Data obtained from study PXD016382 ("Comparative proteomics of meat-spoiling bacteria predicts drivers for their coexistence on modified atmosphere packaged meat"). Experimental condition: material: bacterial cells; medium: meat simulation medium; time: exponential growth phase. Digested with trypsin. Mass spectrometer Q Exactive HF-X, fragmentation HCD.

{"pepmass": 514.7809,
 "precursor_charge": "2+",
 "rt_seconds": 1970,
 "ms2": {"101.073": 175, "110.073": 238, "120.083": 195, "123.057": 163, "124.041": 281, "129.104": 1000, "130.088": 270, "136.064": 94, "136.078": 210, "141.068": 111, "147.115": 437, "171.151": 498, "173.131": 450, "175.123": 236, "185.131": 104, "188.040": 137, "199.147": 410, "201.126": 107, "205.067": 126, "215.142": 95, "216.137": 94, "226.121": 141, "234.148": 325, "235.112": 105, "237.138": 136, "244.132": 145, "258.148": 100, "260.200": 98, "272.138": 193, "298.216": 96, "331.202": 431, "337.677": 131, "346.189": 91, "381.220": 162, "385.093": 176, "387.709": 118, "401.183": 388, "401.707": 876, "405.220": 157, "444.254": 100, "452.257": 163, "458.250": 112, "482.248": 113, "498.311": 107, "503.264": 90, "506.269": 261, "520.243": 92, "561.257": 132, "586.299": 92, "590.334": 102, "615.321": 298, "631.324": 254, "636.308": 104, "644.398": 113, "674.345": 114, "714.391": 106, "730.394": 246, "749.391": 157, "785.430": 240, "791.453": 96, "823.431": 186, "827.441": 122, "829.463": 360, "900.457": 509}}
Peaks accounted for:
147.115: y1+
234.148: y2+
381.220: y3+
452.257: y4+
615.321: y5+
714.391: y6+
785.430: y7+
900.457: y8+
244.132: b2+
129.104: y1-H2O+
130.088: y1-NH3+
226.121: b2-H2O+
216.137: a2+
506.269: p-NH3++
405.220: internal AVYA
120.083: immonium F
136.078: immonium Y
Proposed peptide: KDAVYAFSK
How sure: secure, 99%
Precursor error: +13.0 ppm
Explained intensity: 35%
From protein: Allantoate deiminase (allC, A0AAW9JR08)
Protein's organism: Carnobacterium maltaromaticum
Neutral mass: 1027.547 Da
Stretches of unproven order: none